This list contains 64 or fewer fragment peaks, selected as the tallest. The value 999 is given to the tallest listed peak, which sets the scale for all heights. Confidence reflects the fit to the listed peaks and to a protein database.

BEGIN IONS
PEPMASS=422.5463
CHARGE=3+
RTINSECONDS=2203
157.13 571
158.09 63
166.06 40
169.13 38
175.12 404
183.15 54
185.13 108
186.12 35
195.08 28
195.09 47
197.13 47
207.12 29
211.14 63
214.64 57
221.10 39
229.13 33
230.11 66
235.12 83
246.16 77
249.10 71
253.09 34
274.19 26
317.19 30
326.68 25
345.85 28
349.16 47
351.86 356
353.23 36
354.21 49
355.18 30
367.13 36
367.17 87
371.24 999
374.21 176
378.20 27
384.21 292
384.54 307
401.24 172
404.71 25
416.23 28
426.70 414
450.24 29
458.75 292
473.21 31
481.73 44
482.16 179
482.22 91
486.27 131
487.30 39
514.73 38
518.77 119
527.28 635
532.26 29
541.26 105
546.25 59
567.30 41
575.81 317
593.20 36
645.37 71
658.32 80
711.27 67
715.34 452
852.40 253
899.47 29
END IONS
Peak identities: a2 at 157.13; y1-NH3 at 158.09; internal PV-CO at 169.13; y1 at 175.12; b2 at 185.13; y3²⁺ at 186.12; internal HG at 195.09; internal PV at 197.13; internal TQ at 230.11; y2 at 274.19; internal TQH-H2O at 349.16; y3-H2O at 353.23; y3-NH3 at 354.21; internal HGGD at 367.13; internal TQH at 367.17; y3 at 371.24; y8²⁺ at 426.70; y9-H2O²⁺ at 481.73; y9-NH3²⁺ at 482.22; y4 at 486.27; y10²⁺ at 541.26; y6 at 658.32; y7 at 715.34; y8 at 852.40
Shortlist:
1) ALTQHGGDDPVR (99%)
Modified residues: none
Measured neutral mass: 1264.617 Da
Order not shown by the fragments: A1-L2, T3-Q4, G7-D8

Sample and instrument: The study's record names Alteromonas macleodii and Ruegeria pomeroyi DSS-3. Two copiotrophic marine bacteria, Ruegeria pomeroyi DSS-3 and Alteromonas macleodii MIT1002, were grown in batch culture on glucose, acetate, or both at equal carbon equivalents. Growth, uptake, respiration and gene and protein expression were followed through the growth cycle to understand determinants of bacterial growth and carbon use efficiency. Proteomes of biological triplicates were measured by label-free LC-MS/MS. Protein extracts, tryptic digest; trap and C18 Reprosil-Gold nanoLC column, 190 min formic acid/acetonitrile gradient; Orbitrap Fusion, orbitrap MS1 at 240000 resolution, data-dependent ion-trap MS/MS, label-free. Sample details: strain: DSS-3; material: cells; medium: acetate. Protease for the digest: trypsin. The data come from Orbitrap Fusion.